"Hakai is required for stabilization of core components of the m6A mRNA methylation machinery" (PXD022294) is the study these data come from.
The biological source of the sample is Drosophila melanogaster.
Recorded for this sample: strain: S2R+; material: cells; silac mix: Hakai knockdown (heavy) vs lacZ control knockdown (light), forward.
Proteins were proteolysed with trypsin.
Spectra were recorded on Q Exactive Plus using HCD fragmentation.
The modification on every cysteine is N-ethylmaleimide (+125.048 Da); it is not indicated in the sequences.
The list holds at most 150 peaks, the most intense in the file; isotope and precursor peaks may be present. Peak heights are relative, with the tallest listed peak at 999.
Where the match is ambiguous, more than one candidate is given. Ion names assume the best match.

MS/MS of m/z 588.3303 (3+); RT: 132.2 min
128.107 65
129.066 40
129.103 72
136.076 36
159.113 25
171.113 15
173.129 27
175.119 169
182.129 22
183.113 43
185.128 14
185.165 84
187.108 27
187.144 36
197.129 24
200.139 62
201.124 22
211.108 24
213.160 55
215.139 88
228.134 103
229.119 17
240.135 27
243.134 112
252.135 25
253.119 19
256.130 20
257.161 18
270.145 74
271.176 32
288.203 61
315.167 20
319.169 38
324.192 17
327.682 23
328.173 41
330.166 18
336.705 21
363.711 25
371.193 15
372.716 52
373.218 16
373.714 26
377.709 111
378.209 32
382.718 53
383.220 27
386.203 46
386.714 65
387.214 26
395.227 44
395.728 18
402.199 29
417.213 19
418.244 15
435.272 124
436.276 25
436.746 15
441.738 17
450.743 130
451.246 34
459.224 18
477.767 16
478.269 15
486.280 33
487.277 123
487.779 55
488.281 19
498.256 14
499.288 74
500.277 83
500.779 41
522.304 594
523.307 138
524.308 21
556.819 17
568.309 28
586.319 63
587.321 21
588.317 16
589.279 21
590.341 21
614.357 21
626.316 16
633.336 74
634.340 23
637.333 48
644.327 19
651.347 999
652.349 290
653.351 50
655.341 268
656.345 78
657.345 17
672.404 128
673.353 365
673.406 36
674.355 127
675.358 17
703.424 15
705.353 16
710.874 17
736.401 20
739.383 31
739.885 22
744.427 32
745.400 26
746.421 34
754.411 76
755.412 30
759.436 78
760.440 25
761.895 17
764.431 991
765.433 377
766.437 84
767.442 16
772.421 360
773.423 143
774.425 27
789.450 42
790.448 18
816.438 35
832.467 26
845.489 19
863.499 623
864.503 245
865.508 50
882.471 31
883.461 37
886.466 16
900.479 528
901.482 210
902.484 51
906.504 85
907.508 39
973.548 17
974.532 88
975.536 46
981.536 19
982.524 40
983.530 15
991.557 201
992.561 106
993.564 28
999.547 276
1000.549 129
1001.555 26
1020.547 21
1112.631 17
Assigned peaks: 175.119 -> y1 +R, 288.203 -> y2 +I, 435.272 -> y3 +F, 522.304 -> y4 +S, 651.347 -> y5 +E, 764.431 -> y6 +L, 382.718 -> y6(2+), 863.499 -> y7 +V, 991.557 -> y8 +Q, 257.161 -> b2 +KQ, 386.203 -> b3 +E, 499.288 -> b4 +L, 586.319 -> b5 +S, 673.353 -> b6 +S, 772.421 -> b7 +V, 386.714 -> b7(2+), 900.479 -> b8 +Q, 450.743 -> b8(2+), 999.547 -> b9 +V, 500.277 -> b9(2+), 1112.631 -> b10 +L, 556.819 -> b10(2+), 271.176 -> y2-17, 418.244 -> y3-17, 633.336 -> y5-18, 746.421 -> y6-18, 373.714 -> y6-18(2+), 845.489 -> y7-18, 973.548 -> y8-18, 974.532 -> y8-17, 487.277 -> y8-18(2+), 745.400 -> y13-17(2+), 240.135 -> b2-17, 568.309 -> b5-18, 655.341 -> b6-18, 328.173 -> b6-18(2+), 754.411 -> b7-18, 377.709 -> b7-18(2+), 882.471 -> b8-18, 441.738 -> b8-18(2+), 981.536 -> b9-18, 982.524 -> b9-17, 744.427 -> a7, 159.113 -> int(SV-28), 173.129 -> int(LS-28), 183.113 -> int(LS-18), 185.165 -> int(VL-28), 187.108 -> int(SV), 200.139 -> int(VQ-28), 201.124 -> int(LS), 213.160 -> int(VL), 215.139 -> int(EL-28), 228.134 -> int(VQ), 243.134 -> int(EL), 315.167 -> int(SVQ), 330.166 -> int(ELS), 371.193 -> int(QEL), 402.199 -> int(SSVQ), 378.209 -> b7-18(2+) isotope, 383.220 -> y6(2+) isotope, 387.214 -> b7(2+) isotope, 436.276 -> y3 isotope, 451.246 -> b8(2+) isotope, 487.779 -> y8-18(2+) isotope, 488.281 -> y8-18(2+) 2nd isotope, 500.779 -> b9(2+) isotope, 523.307 -> y4 isotope, 524.308 -> y4 2nd isotope, 587.321 -> b5 isotope, 634.340 -> y5-18 isotope, 652.349 -> y5 isotope, 653.351 -> y5 2nd isotope, 656.345 -> b6-18 isotope, 657.345 -> b6-18 2nd isotope, 674.355 -> b6 isotope, 675.358 -> b6 2nd isotope, 755.412 -> b7-18 isotope, 765.433 -> y6 isotope, 766.437 -> y6 2nd isotope, 767.442 -> y6 3rd isotope, 773.423 -> b7 isotope, 774.425 -> b7 2nd isotope, 864.503 -> y7 isotope, 865.508 -> y7 2nd isotope, 901.482 -> b8 isotope, 902.484 -> b8 2nd isotope, 975.536 -> y8-17 isotope, 983.530 -> b9-17 isotope, 992.561 -> y8 isotope, 993.564 -> y8 2nd isotope, 1000.549 -> b9 isotope, 1001.555 -> b9 2nd isotope
Call: KQELSSVQVLESFIR (99%)
Theoretical neutral mass: 1761.9625 Da
Share of listed intensity explained: 85%
Backbone bonds with an ion: 13 of 14
Protein: LD05247p (Dmel\CG8839, Q7K2E1)
Species: Drosophila melanogaster
Precursor neutral mass: 1761.969 Da